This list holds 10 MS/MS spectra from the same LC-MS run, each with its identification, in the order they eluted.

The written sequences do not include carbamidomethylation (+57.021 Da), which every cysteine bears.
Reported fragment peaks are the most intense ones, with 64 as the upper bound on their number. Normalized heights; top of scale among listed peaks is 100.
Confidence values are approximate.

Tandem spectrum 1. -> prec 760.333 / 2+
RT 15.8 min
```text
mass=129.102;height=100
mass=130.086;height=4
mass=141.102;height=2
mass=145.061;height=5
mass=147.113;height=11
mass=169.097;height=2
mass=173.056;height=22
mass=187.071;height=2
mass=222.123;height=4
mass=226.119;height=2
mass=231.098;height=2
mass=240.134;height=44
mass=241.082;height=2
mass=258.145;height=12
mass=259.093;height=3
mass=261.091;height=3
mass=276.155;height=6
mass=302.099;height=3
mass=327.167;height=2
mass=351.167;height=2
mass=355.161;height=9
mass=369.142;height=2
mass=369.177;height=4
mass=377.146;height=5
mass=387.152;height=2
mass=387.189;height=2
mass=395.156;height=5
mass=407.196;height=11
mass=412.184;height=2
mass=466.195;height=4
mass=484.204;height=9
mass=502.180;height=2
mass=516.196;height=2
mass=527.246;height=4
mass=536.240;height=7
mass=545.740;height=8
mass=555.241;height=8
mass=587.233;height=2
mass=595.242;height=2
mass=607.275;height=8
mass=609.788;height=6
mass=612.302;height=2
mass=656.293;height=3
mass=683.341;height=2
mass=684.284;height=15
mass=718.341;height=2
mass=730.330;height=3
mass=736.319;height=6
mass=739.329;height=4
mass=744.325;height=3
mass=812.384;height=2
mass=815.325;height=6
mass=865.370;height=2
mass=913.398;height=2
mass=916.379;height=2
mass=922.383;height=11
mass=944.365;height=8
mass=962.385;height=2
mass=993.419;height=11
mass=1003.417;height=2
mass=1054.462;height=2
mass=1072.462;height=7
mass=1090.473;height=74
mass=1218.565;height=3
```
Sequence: [Carbamyl]-EEKPAGEEAEMEK
How sure: 99%
Identified fragments: 129.102 is y(1)-H2O, 130.086 is y(1)-NH3, 141.102 is PA-CO internal, 145.061 is a(1), 147.113 is y(1), 169.097 is PA internal, 173.056 is b(1), 187.071 is GE internal, 226.119 is PAG internal, 231.098 is EE-CO internal, 241.082 is EE-H2O internal, 258.145 is y(2)-H2O, 259.093 is EE internal, 261.091 is EM internal, 276.155 is y(2), 302.099 is b(2), 355.161 is PAGE internal, 387.152 is AGEE internal, 407.196 is y(3), 412.184 is b(3)-H2O, 484.204 is b(9)-NH3^2+, 527.246 is b(4), 536.240 is y(4), 545.740 is y(10)^2+, 555.241 is PAGEEA internal, 607.275 is y(5), 609.788 is y(11)^2+, 736.319 is y(6), 913.398 is b(8), 922.383 is y(8), 993.419 is y(9), 1072.462 is y(10)-H2O, 1090.473 is y(10), 1218.565 is y(11)

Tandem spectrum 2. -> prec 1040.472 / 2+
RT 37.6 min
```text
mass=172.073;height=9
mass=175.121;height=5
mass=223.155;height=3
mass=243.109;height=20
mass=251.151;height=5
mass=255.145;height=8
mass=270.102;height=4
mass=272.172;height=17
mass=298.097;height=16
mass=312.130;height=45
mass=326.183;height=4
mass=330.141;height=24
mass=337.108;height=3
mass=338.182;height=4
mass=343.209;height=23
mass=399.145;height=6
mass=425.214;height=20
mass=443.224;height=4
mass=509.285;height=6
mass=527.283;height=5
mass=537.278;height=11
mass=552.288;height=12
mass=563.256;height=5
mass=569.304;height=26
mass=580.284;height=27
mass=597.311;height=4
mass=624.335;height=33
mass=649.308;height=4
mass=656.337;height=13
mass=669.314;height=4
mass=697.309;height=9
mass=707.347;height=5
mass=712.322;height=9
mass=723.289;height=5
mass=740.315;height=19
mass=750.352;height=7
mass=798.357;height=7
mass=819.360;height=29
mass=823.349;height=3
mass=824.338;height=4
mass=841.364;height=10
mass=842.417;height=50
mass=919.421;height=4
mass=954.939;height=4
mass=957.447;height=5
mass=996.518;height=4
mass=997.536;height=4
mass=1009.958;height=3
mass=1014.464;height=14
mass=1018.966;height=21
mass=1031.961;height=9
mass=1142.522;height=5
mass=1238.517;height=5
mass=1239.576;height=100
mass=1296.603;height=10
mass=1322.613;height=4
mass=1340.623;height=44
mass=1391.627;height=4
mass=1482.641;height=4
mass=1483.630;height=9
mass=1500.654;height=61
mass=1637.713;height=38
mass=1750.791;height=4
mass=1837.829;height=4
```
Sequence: [Carbamyl]-GAASLHCTPQGDWSPEAPR
How sure: 99%
Identified fragments: 172.073 is b(2), 175.121 is y(1), 223.155 is LH-CO internal, 243.109 is b(3), 251.151 is LH internal, 255.145 is y(2)-NH3, 270.102 is HC-CO internal, 272.172 is y(2), 298.097 is HC internal, 312.130 is b(4)-H2O, 326.183 is y(3)-NH3, 330.141 is b(4), 338.182 is SLH internal, 343.209 is y(3), 399.145 is HCT internal, 425.214 is b(5)-H2O, 443.224 is b(5), 552.288 is a(6), 563.256 is y(10)-NH3^2+, 569.304 is y(5), 580.284 is b(6), 656.337 is y(6), 712.322 is a(7), 740.315 is b(7), 819.360 is y(14)^2+, 823.349 is b(8)-H2O, 841.364 is b(8), 842.417 is y(7), 919.421 is y(16)^2+, 954.939 is y(17)^2+, 957.447 is y(8), 1014.464 is y(9), 1031.961 is prec-NH3^2+, 1142.522 is y(10), 1238.517 is b(12), 1239.576 is y(11), 1322.613 is y(12)-H2O, 1340.623 is y(12), 1482.641 is y(13)-H2O, 1483.630 is y(13)-NH3, 1500.654 is y(13), 1637.713 is y(14), 1750.791 is y(15), 1837.829 is y(16)

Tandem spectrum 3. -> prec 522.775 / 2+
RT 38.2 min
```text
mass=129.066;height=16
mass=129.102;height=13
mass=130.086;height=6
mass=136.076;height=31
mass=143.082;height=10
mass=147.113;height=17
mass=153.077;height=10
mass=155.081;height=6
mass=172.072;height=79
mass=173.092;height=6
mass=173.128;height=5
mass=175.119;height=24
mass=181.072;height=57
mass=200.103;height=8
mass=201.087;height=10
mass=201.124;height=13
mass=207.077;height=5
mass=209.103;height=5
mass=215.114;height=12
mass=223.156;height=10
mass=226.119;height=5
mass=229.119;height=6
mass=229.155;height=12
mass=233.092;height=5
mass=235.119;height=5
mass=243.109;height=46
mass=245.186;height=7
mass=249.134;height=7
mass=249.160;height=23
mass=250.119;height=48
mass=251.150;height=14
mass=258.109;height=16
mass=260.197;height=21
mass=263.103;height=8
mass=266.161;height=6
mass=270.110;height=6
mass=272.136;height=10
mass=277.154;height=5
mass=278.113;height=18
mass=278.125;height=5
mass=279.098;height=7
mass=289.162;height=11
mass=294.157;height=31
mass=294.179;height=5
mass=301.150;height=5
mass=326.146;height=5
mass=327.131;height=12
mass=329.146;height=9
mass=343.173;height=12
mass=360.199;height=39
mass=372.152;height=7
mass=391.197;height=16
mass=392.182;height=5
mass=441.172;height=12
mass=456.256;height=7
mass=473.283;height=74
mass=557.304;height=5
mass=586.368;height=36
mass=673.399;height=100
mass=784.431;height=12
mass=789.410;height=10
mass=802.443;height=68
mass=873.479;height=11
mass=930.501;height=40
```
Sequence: [Carbamyl]-AGAESILANR
How sure: 99%
Identified fragments: 129.066 is GA internal, 172.072 is b(2), 173.092 is AE-CO internal, 173.128 is SI-CO internal, 175.119 is y(1), 201.087 is AE internal, 201.124 is SI internal, 215.114 is a(3), 243.109 is b(3), 258.109 is GAE internal, 272.136 is y(2)-NH3, 289.162 is y(2), 343.173 is y(3)-NH3, 360.199 is y(3), 372.152 is b(4), 441.172 is b(5)-H2O, 456.256 is y(4)-NH3, 473.283 is y(4), 586.368 is y(5), 673.399 is y(6), 784.431 is y(7)-H2O, 802.443 is y(7), 873.479 is y(8), 930.501 is y(9)

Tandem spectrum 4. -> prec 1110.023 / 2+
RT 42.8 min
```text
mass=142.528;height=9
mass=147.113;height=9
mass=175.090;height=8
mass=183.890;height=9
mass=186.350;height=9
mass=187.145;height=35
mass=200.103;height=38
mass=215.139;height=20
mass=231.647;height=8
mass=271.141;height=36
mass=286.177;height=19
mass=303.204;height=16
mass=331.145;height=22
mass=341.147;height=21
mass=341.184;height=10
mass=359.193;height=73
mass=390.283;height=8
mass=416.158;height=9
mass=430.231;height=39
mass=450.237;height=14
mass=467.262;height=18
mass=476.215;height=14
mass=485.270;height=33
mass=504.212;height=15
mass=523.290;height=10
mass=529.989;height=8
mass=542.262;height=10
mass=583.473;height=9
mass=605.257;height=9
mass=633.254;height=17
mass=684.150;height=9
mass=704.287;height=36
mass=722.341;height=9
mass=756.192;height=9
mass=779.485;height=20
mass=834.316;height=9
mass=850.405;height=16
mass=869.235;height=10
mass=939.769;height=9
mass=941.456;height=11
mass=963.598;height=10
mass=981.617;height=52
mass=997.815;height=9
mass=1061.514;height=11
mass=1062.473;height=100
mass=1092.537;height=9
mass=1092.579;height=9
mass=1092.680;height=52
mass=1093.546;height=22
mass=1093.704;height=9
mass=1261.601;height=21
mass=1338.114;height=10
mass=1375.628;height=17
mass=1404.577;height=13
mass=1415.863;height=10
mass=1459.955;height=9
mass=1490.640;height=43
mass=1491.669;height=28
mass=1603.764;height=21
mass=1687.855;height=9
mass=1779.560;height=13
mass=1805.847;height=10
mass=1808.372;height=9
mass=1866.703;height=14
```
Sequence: TLAQAMLN[Deamidated]NAQPDQYEAPDK
How sure: 85%
Other possibilities: TLAQAMLNN[Deamidated]AQPDQYEAPDK [10%]
Too few site-determining ions to place the modification firmly.
Identified fragments (best match): 147.113 is y(1), 187.145 is a(2), 215.139 is b(2), 271.141 is AQA internal, 286.177 is b(3), 331.145 is QAM internal, 341.147 is QPD internal, 341.184 is y(3)-H2O, 359.193 is y(3), 430.231 is y(4), 467.262 is b(5)-H2O, 485.270 is b(5), 504.212 is PDQY internal, 633.254 is PDQYE internal, 704.287 is PDQYEA internal, 722.341 is y(6), 850.405 is y(7), 1062.473 is y(9), 1375.628 is y(12), 1490.640 is y(13)

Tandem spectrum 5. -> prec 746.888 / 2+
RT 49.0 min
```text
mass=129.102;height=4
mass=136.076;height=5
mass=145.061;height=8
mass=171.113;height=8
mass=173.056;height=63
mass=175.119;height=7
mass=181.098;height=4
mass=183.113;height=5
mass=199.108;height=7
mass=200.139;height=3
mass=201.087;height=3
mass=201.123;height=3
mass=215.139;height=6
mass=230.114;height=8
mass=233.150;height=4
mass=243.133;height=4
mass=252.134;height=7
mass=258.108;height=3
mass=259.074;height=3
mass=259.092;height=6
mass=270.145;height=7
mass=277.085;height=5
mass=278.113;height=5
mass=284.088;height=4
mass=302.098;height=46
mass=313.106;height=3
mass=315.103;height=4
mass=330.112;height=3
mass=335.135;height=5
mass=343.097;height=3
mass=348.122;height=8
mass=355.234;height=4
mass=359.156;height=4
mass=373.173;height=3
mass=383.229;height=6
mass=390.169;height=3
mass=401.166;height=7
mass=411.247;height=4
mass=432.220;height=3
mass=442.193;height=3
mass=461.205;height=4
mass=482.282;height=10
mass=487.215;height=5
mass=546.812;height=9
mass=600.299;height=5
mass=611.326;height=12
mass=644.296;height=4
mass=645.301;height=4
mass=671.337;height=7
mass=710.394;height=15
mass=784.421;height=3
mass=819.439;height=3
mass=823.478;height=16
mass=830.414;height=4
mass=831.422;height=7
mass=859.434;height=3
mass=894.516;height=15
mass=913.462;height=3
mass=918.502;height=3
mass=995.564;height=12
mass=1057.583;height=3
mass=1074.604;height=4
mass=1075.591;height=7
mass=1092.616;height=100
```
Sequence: [Carbamyl]-EEVPTALVEAHVR
How sure: 90%
Identified fragments: 145.061 is a(1), 171.113 is PT-CO internal, 173.056 is b(1), 175.119 is y(1), 181.098 is PT-H2O internal, 199.108 is PT internal, 201.087 is EA internal, 252.134 is PTA-H2O internal, 270.145 is PTA internal, 284.088 is b(2)-H2O, 302.098 is b(2), 373.173 is a(3), 383.229 is PTAL internal, 401.166 is b(3), 411.247 is y(3), 482.282 is y(4), 546.812 is y(10)^2+, 611.326 is y(5), 710.394 is y(6), 823.478 is y(7), 894.516 is y(8), 995.564 is y(9), 1074.604 is y(10)-H2O, 1075.591 is y(10)-NH3, 1092.616 is y(10)

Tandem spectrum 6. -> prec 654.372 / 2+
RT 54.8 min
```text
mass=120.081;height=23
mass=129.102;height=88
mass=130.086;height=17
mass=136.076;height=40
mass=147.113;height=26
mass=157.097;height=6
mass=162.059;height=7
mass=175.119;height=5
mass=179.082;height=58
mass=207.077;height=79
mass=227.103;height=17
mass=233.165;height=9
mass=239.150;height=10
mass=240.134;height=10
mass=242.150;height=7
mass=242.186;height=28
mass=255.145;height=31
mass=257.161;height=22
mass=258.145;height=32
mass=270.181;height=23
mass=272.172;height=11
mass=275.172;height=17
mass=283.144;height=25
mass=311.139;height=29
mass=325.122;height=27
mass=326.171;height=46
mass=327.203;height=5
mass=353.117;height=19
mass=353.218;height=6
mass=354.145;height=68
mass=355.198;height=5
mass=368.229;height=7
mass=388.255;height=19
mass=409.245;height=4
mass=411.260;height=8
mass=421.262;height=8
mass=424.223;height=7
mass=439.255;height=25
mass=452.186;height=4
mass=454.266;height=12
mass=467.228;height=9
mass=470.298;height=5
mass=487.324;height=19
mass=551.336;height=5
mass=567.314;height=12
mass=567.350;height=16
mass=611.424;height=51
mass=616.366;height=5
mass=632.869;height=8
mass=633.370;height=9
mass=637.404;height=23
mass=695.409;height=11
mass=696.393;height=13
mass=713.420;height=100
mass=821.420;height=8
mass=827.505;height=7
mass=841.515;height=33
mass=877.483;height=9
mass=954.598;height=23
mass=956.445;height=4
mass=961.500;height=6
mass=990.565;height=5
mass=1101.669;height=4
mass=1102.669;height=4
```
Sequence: [Carbamyl]-YFLKPEVLQK
How sure: 99%
Identified fragments: 120.081 is imm F, 129.102 is y(1)-H2O, 130.086 is y(1)-NH3, 136.076 is imm Y, 147.113 is y(1), 179.082 is a(1), 207.077 is b(1), 227.103 is PE internal, 242.150 is LQ internal, 242.186 is LK internal, 257.161 is y(2)-H2O, 258.145 is y(2)-NH3, 275.172 is y(2), 326.171 is PEV internal, 354.145 is b(2), 355.198 is KPE internal, 388.255 is y(3), 421.262 is y(7)^2+, 439.255 is PEVL internal, 454.266 is KPEV internal, 467.228 is b(3), 470.298 is y(4)-NH3, 487.324 is y(4), 551.336 is y(9)^2+, 567.314 is PEVLQ internal, 616.366 is y(5), 695.409 is y(6)-H2O, 696.393 is y(6)-NH3, 713.420 is y(6), 821.420 is b(6), 841.515 is y(7), 954.598 is y(8), 1101.669 is y(9), 1102.669 is y(9) iso1

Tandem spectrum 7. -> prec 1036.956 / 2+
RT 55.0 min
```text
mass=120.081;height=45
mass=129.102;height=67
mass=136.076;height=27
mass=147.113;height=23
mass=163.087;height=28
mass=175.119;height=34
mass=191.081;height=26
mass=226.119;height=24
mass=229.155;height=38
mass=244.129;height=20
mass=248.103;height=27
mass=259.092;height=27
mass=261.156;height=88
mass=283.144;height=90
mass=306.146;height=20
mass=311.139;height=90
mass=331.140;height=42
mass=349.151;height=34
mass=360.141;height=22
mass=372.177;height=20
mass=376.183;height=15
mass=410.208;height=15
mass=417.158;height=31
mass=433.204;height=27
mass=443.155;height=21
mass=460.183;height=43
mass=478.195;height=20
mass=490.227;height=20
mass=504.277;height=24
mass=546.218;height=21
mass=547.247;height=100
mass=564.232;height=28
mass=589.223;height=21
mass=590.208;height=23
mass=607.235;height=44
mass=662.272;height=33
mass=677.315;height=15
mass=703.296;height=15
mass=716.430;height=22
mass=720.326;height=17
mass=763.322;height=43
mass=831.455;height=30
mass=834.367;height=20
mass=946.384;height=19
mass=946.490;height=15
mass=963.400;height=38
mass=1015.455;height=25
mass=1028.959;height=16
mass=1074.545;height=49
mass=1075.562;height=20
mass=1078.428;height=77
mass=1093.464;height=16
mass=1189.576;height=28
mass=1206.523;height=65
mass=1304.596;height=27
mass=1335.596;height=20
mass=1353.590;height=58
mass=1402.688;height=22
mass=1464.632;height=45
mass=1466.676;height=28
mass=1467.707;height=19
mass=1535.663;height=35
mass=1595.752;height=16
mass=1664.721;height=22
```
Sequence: [Carbamyl]-FGTEELFKDEATDGGGDNK
How sure: 99%
Identified fragments: 120.081 is imm F, 129.102 is y(1)-H2O, 147.113 is y(1), 163.087 is a(1), 191.081 is b(1), 244.129 is y(2)-NH3, 248.103 is b(2), 259.092 is EE internal, 261.156 is y(2), 331.140 is b(3)-H2O, 349.151 is b(3), 360.141 is TEE internal, 372.177 is EEL internal, 376.183 is y(3), 433.204 is y(4), 460.183 is b(4)-H2O, 478.195 is b(4), 490.227 is y(5), 547.247 is y(6), 589.223 is b(5)-H2O, 607.235 is b(5), 662.272 is y(7), 720.326 is b(6), 763.322 is y(8), 834.367 is y(9), 946.384 is y(10)-NH3, 963.400 is y(10), 1078.428 is y(11), 1206.523 is y(12), 1353.590 is y(13), 1466.676 is y(14)

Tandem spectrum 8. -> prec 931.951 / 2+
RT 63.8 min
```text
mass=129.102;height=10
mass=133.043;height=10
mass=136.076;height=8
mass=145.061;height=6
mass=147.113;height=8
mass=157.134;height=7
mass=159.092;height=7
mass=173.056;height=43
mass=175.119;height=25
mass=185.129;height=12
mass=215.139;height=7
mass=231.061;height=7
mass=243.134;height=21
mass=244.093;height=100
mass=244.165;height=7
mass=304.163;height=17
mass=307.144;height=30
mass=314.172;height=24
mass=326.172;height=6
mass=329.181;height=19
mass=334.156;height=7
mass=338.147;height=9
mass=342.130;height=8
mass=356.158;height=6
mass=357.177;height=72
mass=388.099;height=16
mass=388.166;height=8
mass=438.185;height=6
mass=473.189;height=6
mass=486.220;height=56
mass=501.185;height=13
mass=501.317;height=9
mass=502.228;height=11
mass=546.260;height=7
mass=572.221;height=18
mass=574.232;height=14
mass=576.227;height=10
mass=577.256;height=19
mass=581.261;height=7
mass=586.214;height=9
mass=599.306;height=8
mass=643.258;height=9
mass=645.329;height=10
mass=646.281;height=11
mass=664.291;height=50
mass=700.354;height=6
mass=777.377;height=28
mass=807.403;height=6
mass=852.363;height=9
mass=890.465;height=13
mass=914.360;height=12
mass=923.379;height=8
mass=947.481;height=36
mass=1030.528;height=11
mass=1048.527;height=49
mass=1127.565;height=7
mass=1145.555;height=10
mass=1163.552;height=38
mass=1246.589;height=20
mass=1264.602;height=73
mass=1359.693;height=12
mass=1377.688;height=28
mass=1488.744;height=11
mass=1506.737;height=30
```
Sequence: [Carbamyl]-EALELTDTGLLSGSEER
How sure: 99%
Identified fragments: 145.061 is a(1), 157.134 is AL-CO internal, 173.056 is b(1), 175.119 is y(1), 185.129 is AL internal, 215.139 is LT internal, 243.134 is LE internal, 244.093 is b(2), 304.163 is y(2), 314.172 is ALE internal, 329.181 is a(3), 357.177 is b(3), 486.220 is b(4), 502.228 is y(4)-H2O, 577.256 is y(5), 599.306 is b(5), 646.281 is y(6)-H2O, 664.291 is y(6), 700.354 is b(6), 777.377 is y(7), 890.465 is y(8), 947.481 is y(9), 1030.528 is y(10)-H2O, 1048.527 is y(10), 1145.555 is y(11)-H2O, 1163.552 is y(11), 1246.589 is y(12)-H2O, 1264.602 is y(12), 1377.688 is y(13), 1506.737 is y(14)

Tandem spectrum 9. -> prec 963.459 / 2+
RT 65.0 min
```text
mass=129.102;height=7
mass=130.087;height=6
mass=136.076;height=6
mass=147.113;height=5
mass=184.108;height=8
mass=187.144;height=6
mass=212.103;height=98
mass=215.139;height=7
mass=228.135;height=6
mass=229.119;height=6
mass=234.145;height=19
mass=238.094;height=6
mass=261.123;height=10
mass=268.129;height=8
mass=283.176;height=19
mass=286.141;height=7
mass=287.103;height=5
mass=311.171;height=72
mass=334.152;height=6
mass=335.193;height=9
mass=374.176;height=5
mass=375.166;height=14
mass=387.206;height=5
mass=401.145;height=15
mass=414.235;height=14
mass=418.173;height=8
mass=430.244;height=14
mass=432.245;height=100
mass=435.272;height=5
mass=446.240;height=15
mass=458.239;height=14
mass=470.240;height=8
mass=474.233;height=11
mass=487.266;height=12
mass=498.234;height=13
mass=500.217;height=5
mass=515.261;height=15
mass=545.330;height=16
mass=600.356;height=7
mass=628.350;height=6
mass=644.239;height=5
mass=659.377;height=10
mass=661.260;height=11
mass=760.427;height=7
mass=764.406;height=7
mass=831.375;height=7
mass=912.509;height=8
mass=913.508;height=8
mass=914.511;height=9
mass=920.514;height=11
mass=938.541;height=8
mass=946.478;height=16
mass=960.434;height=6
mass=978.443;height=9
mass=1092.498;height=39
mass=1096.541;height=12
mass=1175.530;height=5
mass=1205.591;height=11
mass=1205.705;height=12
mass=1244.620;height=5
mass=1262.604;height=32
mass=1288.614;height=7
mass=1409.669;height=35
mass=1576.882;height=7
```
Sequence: [Carbamyl]-YPNVFGIGDCTNLPTSK
How sure: 99%
Identified fragments: 129.102 is y(1)-H2O, 130.087 is y(1)-NH3, 136.076 is imm Y, 147.113 is y(1), 228.135 is GIG internal, 234.145 is y(2), 286.141 is IGD internal, 311.171 is PNV internal, 335.193 is y(3), 401.145 is b(3)-NH3, 414.235 is y(4)-H2O, 418.173 is b(3), 432.245 is y(4), 458.239 is PNVF internal, 500.217 is b(4)-NH3, 515.261 is PNVFG internal, 545.330 is y(5), 628.350 is PNVFGI internal, 659.377 is y(6), 760.427 is y(7), 1092.498 is y(10), 1205.591 is y(11), 1262.604 is y(12), 1409.669 is y(13)

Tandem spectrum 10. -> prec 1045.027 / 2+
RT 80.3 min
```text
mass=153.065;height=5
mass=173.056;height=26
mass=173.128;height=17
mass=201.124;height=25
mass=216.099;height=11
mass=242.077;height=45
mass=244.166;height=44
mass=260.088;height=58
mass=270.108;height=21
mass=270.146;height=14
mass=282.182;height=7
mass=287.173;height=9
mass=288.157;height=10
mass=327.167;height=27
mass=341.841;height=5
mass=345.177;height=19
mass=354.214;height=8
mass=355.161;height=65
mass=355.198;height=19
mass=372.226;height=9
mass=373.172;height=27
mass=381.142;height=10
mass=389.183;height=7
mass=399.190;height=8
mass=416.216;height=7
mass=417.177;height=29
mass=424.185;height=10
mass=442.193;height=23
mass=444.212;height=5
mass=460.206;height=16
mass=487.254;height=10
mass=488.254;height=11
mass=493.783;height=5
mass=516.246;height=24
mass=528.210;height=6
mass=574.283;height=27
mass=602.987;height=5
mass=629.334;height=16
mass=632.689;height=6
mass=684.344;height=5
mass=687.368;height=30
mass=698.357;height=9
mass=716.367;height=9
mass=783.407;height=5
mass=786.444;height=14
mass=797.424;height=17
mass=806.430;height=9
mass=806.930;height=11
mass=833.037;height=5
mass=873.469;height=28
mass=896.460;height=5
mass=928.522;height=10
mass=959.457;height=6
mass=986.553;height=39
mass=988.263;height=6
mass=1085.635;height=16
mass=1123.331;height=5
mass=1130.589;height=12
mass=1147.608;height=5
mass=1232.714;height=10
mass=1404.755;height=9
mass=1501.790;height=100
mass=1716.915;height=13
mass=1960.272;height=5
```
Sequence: [Carbamyl]-ESLSQPGDFVLSVLSDQPK
How sure: 99%
Identified fragments: 173.056 is b(1), 173.128 is SL-CO internal, 201.124 is SL internal, 216.099 is SQ internal, 242.077 is b(2)-H2O, 244.166 is y(2), 260.088 is b(2), 270.108 is PGD internal, 270.146 is SLS-H2O internal, 288.157 is SLS internal, 345.177 is a(3), 354.214 is y(3)-H2O, 355.161 is b(3)-H2O, 355.198 is y(3)-NH3, 372.226 is y(3), 373.172 is b(3), 416.216 is SLSQ internal, 417.177 is PGDF internal, 442.193 is b(4)-H2O, 444.212 is LSDQ internal, 460.206 is b(4), 487.254 is y(4), 493.783 is y(9)^2+, 516.246 is PGDFV internal, 574.283 is y(5), 629.334 is PGDFVL internal, 687.368 is y(6), 786.444 is y(7), 806.430 is y(15)-H2O^2+, 806.930 is y(15)-H2O^2+ iso1, 873.469 is y(8), 986.553 is y(9), 1085.635 is y(10), 1404.755 is y(13), 1501.790 is y(14)

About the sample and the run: Sample species: Homo sapiens. Recorded for this sample: clinical group: histologically normal; time: adult; material: monocytes; extract: basic reversed-phase peptide fractionation; method: basic reversed-phase fractionation, LTQ Orbitrap Elite; fraction: 19. Proteolysis: trypsin. Fragmentation by HCD.